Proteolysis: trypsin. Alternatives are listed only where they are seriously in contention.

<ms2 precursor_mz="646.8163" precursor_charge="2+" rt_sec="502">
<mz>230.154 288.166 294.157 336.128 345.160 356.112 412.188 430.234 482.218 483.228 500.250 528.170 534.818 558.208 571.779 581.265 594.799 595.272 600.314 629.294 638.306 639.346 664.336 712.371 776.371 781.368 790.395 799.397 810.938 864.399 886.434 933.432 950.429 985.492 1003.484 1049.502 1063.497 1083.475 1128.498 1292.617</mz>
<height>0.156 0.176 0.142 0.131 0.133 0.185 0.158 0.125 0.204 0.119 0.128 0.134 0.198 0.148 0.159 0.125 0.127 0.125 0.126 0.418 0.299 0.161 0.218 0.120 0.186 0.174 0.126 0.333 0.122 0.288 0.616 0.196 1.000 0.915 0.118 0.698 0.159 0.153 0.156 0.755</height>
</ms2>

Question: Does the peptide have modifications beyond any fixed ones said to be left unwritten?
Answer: Yes, record oxidation on M10.

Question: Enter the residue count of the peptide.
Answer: Its length is 11 residues.

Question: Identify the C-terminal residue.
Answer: K, lysine.

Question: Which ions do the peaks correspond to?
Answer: y4 at 482.218 | y5 at 629.294 | y6 at 776.371 | y8 at 950.429 | y9 at 1049.502 | b4 at 430.234 | b6 at 664.336 | b9++ at 500.250 | y6-CH4SO at 712.371 | y8-CH4SO at 886.434 | b10-H2O at 1128.498 | prec-NH3++ at 638.306 | int. FFST at 483.228

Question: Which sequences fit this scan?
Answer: DKVSSFFSTM[Oxidation]K - very strong, 99%